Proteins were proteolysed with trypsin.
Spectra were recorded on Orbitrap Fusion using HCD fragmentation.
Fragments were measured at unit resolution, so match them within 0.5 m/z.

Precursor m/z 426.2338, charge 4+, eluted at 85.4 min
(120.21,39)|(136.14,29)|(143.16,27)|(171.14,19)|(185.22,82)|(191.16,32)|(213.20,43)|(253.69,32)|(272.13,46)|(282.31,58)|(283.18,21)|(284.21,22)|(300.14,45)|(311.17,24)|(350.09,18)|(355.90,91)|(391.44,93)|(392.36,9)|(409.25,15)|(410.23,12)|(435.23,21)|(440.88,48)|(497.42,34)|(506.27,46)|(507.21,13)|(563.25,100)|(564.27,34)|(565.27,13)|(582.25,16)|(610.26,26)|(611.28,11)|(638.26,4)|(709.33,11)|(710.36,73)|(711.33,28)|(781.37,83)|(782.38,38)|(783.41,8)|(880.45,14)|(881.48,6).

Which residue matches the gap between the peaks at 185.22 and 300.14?
The residue mass of aspartate (D) is 115.03, which matches the gap of 114.92.

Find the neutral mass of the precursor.
1700.906 Da, the result of (m/z minus 1.00728) times 4.

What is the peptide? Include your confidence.
  LADYFVLVAFGPHPR (prob. 99%)

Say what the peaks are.
  272.13 y2
  409.25 y3
  506.27 y4
  253.69 y4^2+
  563.25 y5
  282.31 y5^2+
  710.36 y6
  355.90 y6^2+
  781.37 y7
  391.44 y7^2+
  880.45 y8
  440.88 y8^2+
  497.42 y9^2+
  185.22 b2
  300.14 b3
  610.26 b5
  709.33 b6
  638.26 b12-H2O^2+
  435.23 a4
  582.25 a5
  120.21 imm F
  136.14 imm Y
  507.21 y4 isotope
  564.27 y5 isotope
  611.28 b5 isotope
  711.33 y6 isotope
  782.38 y7 isotope
  881.48 y8 isotope

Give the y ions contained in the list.
y2, y3, y4, y5, y6, y7, y8 and y9.

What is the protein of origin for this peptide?
Myotubularin-related protein 5 (Sbf1, Q6ZPE2), residues 4 to 18.

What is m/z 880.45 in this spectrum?
m/z: 880.45 | Ion: y8 | Description: the last 8 residues (VAFGPHPR), charge 1+

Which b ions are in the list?
b2, b3, b5 and b6.